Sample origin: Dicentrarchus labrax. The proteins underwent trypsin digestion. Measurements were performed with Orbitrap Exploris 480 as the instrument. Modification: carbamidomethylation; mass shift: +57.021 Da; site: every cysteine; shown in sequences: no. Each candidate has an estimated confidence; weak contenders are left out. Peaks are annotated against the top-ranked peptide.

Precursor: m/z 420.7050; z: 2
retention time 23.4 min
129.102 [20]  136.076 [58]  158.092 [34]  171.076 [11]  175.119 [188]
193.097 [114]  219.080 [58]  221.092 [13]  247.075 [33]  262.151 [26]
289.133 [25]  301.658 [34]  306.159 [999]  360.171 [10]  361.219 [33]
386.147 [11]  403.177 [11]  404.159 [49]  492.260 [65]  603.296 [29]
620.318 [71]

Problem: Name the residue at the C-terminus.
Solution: Arginine (R).

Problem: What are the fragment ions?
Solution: 136.076 -> immonium Y; 158.092 -> y1-NH3; 175.119 -> y1; 193.097 -> a2; 221.092 -> b2; 262.151 -> y2; 301.658 -> y5-H2O++; 361.219 -> y3; 492.260 -> y4; 603.296 -> y5-NH3; 620.318 -> y5

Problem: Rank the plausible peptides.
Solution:
1) GYQMVSR [0.99]

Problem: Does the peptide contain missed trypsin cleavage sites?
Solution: There are none.

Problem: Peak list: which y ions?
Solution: y1, y2, y3, y4 and y5.

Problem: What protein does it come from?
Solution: Sushi domain-containing protein (A0A8C4NNZ1), residues 120 to 126.

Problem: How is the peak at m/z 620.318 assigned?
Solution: The peak at m/z 620.318 belongs to y5, i.e. the last 5 residues (QMVSR), charge 1+.